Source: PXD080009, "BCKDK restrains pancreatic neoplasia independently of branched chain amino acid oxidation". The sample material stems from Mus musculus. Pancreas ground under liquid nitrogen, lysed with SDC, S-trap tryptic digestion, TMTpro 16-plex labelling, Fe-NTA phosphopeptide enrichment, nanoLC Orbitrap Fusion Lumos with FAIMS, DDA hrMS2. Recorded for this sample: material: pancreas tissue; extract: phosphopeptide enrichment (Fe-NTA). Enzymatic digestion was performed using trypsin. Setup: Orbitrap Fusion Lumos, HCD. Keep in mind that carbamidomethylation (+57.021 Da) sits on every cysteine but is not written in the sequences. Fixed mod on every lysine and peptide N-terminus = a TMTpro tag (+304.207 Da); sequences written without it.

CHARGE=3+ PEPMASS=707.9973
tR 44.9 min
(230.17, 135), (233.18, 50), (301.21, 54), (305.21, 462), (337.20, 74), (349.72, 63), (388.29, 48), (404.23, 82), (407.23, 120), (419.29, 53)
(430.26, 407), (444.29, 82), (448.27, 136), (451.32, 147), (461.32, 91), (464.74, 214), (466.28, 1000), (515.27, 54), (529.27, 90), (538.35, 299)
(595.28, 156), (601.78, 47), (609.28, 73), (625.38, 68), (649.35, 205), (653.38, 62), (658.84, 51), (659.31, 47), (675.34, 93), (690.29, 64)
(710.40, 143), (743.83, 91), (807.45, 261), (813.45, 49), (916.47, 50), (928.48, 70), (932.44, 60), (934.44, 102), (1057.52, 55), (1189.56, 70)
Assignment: RPAS[Phospho]DDECPGDSK, confident
Precursor error: +0.3 ppm
Share of listed intensity explained: 45%
Bonds covered: 6 of 12
From protein: E3 ubiquitin-protein ligase UHRF2 (Uhrf2, Q7TMI3)
Assignments: cleaved tag (305.21) | y2 (538.35) | y5 (807.45) | b6-H3PO4²⁺ (464.74) | y1 (451.32) | y4 (710.40) | b5-H3PO4²⁺ (407.23) | p-H3PO4³⁺ (675.34) | b1 (461.32) | b11-H3PO4²⁺ (743.83) | b7-H3PO4²⁺ (529.27) | y5²⁺ (404.23) | b8-H3PO4²⁺ (609.28) | b6-H3PO4 (928.48) | b4-H3PO4²⁺ (349.72) | y3 (653.38) | b7-H3PO4 (1057.52) | b5-H3PO4 (813.45)